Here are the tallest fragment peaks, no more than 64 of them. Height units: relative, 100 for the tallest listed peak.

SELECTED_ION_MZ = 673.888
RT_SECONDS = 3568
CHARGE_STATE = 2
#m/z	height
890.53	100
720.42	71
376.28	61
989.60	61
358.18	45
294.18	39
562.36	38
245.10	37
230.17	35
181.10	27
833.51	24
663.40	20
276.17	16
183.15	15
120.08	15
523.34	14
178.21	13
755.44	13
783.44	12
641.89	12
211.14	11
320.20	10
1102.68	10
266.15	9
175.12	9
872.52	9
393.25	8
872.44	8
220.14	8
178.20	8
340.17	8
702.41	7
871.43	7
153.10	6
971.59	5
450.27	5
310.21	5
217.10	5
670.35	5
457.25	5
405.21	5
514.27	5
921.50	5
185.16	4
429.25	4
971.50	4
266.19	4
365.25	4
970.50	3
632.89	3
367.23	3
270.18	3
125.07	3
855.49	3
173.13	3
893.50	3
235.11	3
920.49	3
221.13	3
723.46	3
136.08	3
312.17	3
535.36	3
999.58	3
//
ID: M(+15.99)PIVGLGTWK(+229.16) - very likely
Mods: oxidation on M1 and a TMT 6/10/11-plex tag on K10 | Chemical formula: C60[13C]4H104N13[15N]O15S | Monoisotopic mass: 1345.7631 Da | Explained intensity: 76% | Backbone bonds with an ion: 8 of 9 | Order taken from the database: M1-P2
Peak annotations: y1 = 376.28, y2 = 562.36, y3 = 663.40, y4 = 720.42, y5 = 833.51, y6 = 890.53, y7 = 989.60, y8 = 1102.68, b2 = 245.10, b3 = 358.18, b4 = 457.25, b5 = 514.27, b9 = 971.50, y4-H2O = 702.41, y6-H2O = 872.52, y7-H2O = 971.59, b2-CH4SO = 181.10, b3-CH4SO = 294.18, b3-H2O = 340.17, b4-CH4SO = 393.25, b5-CH4SO = 450.27, a2 = 217.10, a4 = 429.25, parent-CH4SO^2+ = 641.89, int(PI-CO) = 183.15, int(PI) = 211.14, int(IVG) = 270.18, int(PIV) = 310.21, int(PIVG) = 367.23, tag ion = 230.17

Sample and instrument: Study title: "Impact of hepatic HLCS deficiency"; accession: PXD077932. Sample organism: Mus musculus. Protease used: trypsin. How were the spectra acquired? On Orbitrap Fusion Lumos, using HCD.